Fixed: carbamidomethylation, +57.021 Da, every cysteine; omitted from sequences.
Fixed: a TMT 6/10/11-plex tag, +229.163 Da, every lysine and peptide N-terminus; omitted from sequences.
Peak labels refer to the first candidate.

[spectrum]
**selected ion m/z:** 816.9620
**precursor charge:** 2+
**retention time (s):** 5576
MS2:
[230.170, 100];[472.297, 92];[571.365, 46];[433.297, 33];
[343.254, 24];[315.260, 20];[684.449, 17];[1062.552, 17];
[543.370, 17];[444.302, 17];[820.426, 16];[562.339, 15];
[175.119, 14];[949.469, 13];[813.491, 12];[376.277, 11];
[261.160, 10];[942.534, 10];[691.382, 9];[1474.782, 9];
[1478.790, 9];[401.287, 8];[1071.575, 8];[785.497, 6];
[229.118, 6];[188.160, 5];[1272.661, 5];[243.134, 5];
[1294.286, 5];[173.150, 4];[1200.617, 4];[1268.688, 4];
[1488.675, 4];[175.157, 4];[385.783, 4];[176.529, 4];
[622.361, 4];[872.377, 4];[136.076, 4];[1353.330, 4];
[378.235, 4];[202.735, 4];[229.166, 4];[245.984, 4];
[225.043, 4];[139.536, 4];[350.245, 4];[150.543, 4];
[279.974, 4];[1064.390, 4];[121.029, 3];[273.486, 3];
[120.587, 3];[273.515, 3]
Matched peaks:
230.170 tag ion
472.297 b2
571.365 b3
433.297 y2
343.254 b1
315.260 a1
684.449 b4
1062.552 y7
543.370 a3
444.302 a2
820.426 y5
562.339 y3
949.469 y6
813.491 b5
376.277 y1
942.534 b6
691.382 y4
1071.575 b7
785.497 a5
229.118 internal EV
1272.661 y9-H2O
243.134 internal IE
1200.617 b8
Likeliest peptide: LEVIEEEEGK
Reliability: 0.99
Lower-ranked matches: none
Theoretical neutral mass: 1631.9024 Da
Share of listed intensity explained: 77%
Bond coverage: 9 of 9
Organism: Mus musculus
Observed mass: 1631.909 Da
Residues whose order the peaks leave open: none

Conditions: Sample: Mus musculus. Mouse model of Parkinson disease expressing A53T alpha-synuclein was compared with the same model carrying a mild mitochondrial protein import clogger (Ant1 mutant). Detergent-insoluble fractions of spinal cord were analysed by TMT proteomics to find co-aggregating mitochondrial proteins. Sample details: material: spinal cord, Triton X-100 insoluble fraction; extract: 0.5% Triton X-100 insoluble fraction. Digestion: trypsin. Instrument used: Orbitrap Fusion Lumos.